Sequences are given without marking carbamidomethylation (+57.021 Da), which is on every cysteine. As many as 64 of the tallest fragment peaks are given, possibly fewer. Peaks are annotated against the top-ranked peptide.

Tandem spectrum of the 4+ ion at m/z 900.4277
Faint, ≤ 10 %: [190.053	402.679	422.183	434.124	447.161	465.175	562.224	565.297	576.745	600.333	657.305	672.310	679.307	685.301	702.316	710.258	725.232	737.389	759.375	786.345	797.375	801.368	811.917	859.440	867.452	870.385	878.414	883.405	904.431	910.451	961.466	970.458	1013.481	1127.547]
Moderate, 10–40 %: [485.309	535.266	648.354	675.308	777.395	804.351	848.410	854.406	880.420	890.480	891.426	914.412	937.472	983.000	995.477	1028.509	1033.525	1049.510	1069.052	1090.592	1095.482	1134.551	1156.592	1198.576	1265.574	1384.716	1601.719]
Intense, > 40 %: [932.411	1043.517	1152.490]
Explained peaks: 402.679 b7²⁺ | 447.161 b4-H2O | 465.175 b4 | 485.309 y4 | 562.224 b5 | 576.745 b10²⁺ | 600.333 y5 | 657.305 b6-H2O | 675.308 b6 | 737.389 y6 | 786.345 b7-H2O | 804.351 b7 | 848.410 y7-NH3 | 914.412 b8-H2O | 932.411 b8 | 937.472 y15²⁺ | 1028.509 y8 | 1043.517 y17²⁺ | 1095.482 b9 | 1152.490 b10 | 1156.592 y9 | 1265.574 b11 | 1384.716 y11
Sequence: HPDDPLEQYGLTM[Oxidation]PDFDNLLDKYQHDPQIK
ID confidence: 0.99
Competing matches: n/a
Formula: C160H236N40O53S; Error: +2.6 ppm; Intensity explained: 46%; Bonds covered: 16 of 29; Protein: Uncharacterized protein (BN1205_030370, B9PZT0); Taxon: Toxoplasma gondii; Order taken from the database: H1-D4, T12-M13, P14-D15, F16-L19, L20-D21, Y23-Q24, P27-K30

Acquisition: Organisms in this study: Homo sapiens and Toxoplasma gondii RH. Experimental condition: strain: RH AP2XII-1 mAID / AP2XI-2 mAID; material: infected human foreskin fibroblast cells; genotype: AP2XII-1 and AP2XI-2 conditional double knockdown (auxin-inducible degron); treatment: indole-3-acetic acid (AP2 depletion); time: 48 h; medium: DMEM with 10% fetal bovine serum. Proteins were subjected to digestion with trypsin. Instrument: Q Exactive HF.